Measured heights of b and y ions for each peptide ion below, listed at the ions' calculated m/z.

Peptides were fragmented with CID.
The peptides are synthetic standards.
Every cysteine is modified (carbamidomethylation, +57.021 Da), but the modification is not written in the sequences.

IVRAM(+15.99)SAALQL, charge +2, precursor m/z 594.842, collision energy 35
260.160 60 y2
369.261 30 b3
373.245 30 y3
408.723 30 b8++
444.282 30 y4
465.266 210 b9++
488.766 30 y9++
515.319 300 y5
529.295 1000 b10++
538.300 70 y10++
587.333 20 b5
674.365 10 b6
745.403 60 b7
816.440 140 b8
820.423 20 y8
929.524 240 b9
976.524 20 y9

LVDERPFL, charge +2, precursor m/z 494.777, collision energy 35
213.160 240 b2
328.187 50 b3
376.223 80 y3
429.229 70 b7++
438.235 30 y7++
457.229 30 b4
532.324 40 y4
613.330 70 b5
661.367 80 y5
776.394 1000 y6
857.452 40 b7
875.462 40 y7

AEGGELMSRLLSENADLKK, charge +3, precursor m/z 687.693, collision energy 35
201.087 20 b2
258.108 10 b3
388.292 40 y3
444.173 20 b5
452.740 30 y8++
466.219 20 b9++
503.319 10 y4
509.282 40 y9++
522.761 40 b10++
557.257 40 b6
565.824 40 y10++
574.356 20 y5
579.303 20 b11++
622.819 10 b12++
643.875 40 y11++
744.362 30 b14++
752.911 180 y13++
779.880 10 b15++
809.453 200 y14++
817.441 30 y7
837.394 20 b16++
873.975 60 y15++
893.936 10 b17++
902.485 70 y16++
904.473 160 y8
931.430 1000 b9
957.983 20 b18++
995.517 20 y18++
1017.557 20 y9
1044.514 30 b10
1157.598 30 b11

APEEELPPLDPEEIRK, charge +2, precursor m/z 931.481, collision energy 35
416.298 30 y3
427.182 30 b4
545.341 30 y4
556.225 70 b5
597.330 70 y10++
653.872 10 y11++
669.309 260 b6
718.393 30 y12++
766.362 40 b7
771.436 860 y6
782.914 40 y13++
847.436 50 y14++
858.428 40 b15++
886.463 100 y7
895.962 50 y15++
976.499 50 b9
1091.526 450 b10
1096.600 90 y9
1193.652 1000 y10
1306.737 70 y11
1435.779 20 y12
1446.663 30 b13

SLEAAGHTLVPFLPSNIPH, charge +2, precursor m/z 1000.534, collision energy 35
480.257 10 y4
567.289 10 y5
664.341 330 y6
666.321 70 b7
667.877 10 y12++
736.406 20 y13++
764.917 20 y14++
767.368 100 b8
777.425 70 y7
835.954 20 y16++
874.473 50 b17++
880.452 180 b9
900.476 20 y17++
922.999 20 b18++
924.494 20 y8
979.521 1000 b10
1021.547 980 y9
1076.573 10 b11
1120.615 150 y10
1223.642 80 b12
1233.699 90 y11
1334.747 100 y12
1336.726 440 b13
1471.806 20 y13
1528.827 40 y14
1634.854 30 b16
1747.938 380 b17

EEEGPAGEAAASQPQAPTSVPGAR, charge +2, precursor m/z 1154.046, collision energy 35
400.230 190 y4
499.299 20 y5
586.331 30 y6
784.431 500 y8
799.310 30 b8
855.468 150 y9
870.348 30 b9
931.971 60 y20++
941.385 70 b10
960.482 90 y21++
983.527 20 y10
1012.422 130 b11
1025.003 40 y22++
1080.580 1000 y11
1099.454 70 b12
1208.638 130 y12
1227.512 350 b13
1295.670 270 y13
1366.707 170 y14
1437.745 100 y15
1452.624 50 b15
1508.782 100 y16
1523.661 190 b16
1637.824 20 y17
1694.846 60 y18
1721.761 20 b18
1808.793 10 b19
1907.862 210 b20

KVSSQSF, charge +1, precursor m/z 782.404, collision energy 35
228.171 50 b2
315.203 360 b3
381.177 180 y3
402.235 360 b4
468.209 180 y4
530.293 780 b5
555.241 340 y5
617.325 1000 b6
654.309 380 y6

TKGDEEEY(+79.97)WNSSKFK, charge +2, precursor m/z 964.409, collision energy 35
294.181 50 y2
402.198 170 b4
422.276 70 y3
509.308 70 y4
516.682 30 b8++
531.241 60 b5
570.250 10 y8++
596.340 150 y5
609.721 10 b9++
634.771 30 y9++
660.284 80 b6
666.743 20 b10++
699.292 30 y10++
710.383 230 y6
763.814 110 y11++
789.326 250 b7
817.822 120 b13++
821.327 120 y12++
849.838 1000 y13++
891.356 390 b14++
896.462 290 y7
913.885 100 y14++
1032.356 200 b8
1139.492 360 y8
1218.435 120 b9
1268.535 220 y9
1332.478 100 b10
1397.577 100 y10
1419.510 120 b11
1506.542 60 b12
1526.620 130 y11
1634.637 190 b13
1641.647 50 y12
1698.668 200 y13

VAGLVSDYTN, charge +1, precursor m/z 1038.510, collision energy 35
341.218 60 b4
397.172 30 y3
440.287 150 b5
512.199 40 y4
527.319 60 b6
599.231 200 y5
642.346 310 b7
698.299 160 y6
805.409 1000 b8
811.383 60 y7
868.405 280 y8
906.457 630 b9
939.442 20 y9

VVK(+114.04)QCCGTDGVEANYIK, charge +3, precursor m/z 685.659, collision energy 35
199.144 30 b2
260.197 40 y2
365.189 10 b5++
369.195 10 y6++
418.729 20 y7++
423.260 50 y3
441.282 190 b3
445.205 20 b6++
447.240 50 y8++
473.715 30 b7++
504.753 30 y9++
524.239 60 b8++
537.303 100 y4
555.277 40 y10++
569.341 70 b4
581.753 320 b9++
583.788 30 y11++
608.340 260 y5
610.263 120 b10++
659.798 310 b11++
663.803 100 y12++
724.319 120 b12++
729.371 60 b5
737.383 820 y6
743.819 110 y13++
759.837 40 b13++
807.848 300 y14++
816.859 20 b14++
836.451 130 y7
889.402 110 b6
893.473 360 y8
898.391 90 b15++
928.917 1000 y15++
946.423 130 b7
954.933 80 b16++
978.451 90 y16++
1008.500 210 y9
1047.471 40 b8
1109.547 30 y10
1162.498 10 b9
1166.569 40 y11
1219.519 20 b10

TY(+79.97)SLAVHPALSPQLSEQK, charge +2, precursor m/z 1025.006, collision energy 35
345.085 30 b2
432.117 30 b3
491.246 40 y4
515.282 10 y9++
545.201 20 b4
599.327 20 y11++
604.330 50 y5
610.789 30 b11++
616.238 50 b5
659.316 30 b12++
667.857 40 y12++
715.306 60 b6
723.345 20 b13++
752.910 50 y14++
779.887 20 b14++
809.452 50 y15++
823.403 10 b15++
829.441 260 y7
852.365 470 b7
852.968 170 y16++
887.924 20 b16++
916.473 240 y8
949.418 30 b8
951.953 90 b17++
974.482 20 y17++
1029.557 10 y9
1100.595 80 y10
1133.539 230 b10
1197.647 1000 y11
1220.571 70 b11
1317.624 50 b12
1334.706 500 y12
1433.775 110 y13
1445.682 60 b13
1504.812 50 y14
1558.766 120 b14
1774.841 70 b16